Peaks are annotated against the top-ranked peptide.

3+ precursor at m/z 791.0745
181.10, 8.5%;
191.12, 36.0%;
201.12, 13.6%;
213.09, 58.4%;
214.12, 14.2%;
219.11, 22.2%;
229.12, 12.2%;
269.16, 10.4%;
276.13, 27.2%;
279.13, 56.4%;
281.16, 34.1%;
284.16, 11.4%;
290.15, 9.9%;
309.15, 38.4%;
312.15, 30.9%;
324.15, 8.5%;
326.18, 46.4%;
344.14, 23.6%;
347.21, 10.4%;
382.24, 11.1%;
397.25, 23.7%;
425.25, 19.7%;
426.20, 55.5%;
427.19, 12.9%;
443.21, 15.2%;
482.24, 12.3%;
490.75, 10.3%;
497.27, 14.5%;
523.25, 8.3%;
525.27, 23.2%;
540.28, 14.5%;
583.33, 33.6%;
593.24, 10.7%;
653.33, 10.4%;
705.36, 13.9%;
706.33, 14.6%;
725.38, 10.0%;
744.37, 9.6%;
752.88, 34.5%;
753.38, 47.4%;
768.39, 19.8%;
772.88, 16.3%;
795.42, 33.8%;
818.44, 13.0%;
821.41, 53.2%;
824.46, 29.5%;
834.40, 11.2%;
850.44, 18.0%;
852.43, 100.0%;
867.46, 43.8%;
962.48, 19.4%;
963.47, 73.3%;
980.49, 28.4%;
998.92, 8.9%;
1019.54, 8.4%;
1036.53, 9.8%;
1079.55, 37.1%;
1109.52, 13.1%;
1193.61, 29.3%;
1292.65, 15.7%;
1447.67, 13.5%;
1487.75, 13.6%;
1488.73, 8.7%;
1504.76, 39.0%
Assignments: 397.25 y3 +HLK, 583.33 y4 +W, 795.42 y6 +PD, 852.43 y7 +G, 980.49 y8 +Q, 490.75 y8++, 1193.61 y10 +NV, 1504.76 y13 +PDV, 752.88 y13++, 725.38 y19+++, 326.18 b3 +[Carbamyl]-GPK, 425.25 b4 +V, 540.28 b5 +D, 768.39 b7 +ID, 867.46 b8 +V, 1292.65 b12, 962.48 y8-H2O, 963.47 y8-NH3, 482.24 y8-NH3++, 1487.75 y13-NH3, 744.37 y13-NH3++, 309.15 b3-NH3, 523.25 b5-NH3, 850.44 b8-NH3, 201.12 internal DI-CO, 213.09 internal PD, 214.12 internal VN, 229.12 internal DI, 312.15 internal DVP, 324.15 internal WH, 344.14 internal DID, 426.20 internal PDVN, 443.21 internal VDID, 525.27 internal PDVNV, 653.33 internal PDVNVQ, 753.38 y13++ M+1
Top candidate: [Carbamyl]-GPKVDIDVPDVNVQGPDWHLK [99%]
Mass error: +2.0 ppm | Intensity explained: 66% | Backbone bonds with an ion: 13 of 20 | Protein: Neuroblast differentiation-associated protein AHNAK (AHNAK, Q09666) | Residues: 2873-2893 | Species: Homo sapiens | Precursor neutral mass: 2370.202 Da

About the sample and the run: Organism: Homo sapiens. Sample conditions: strain: LoVo. Proteins were cut into peptides with trypsin. The fragments were produced by HCD.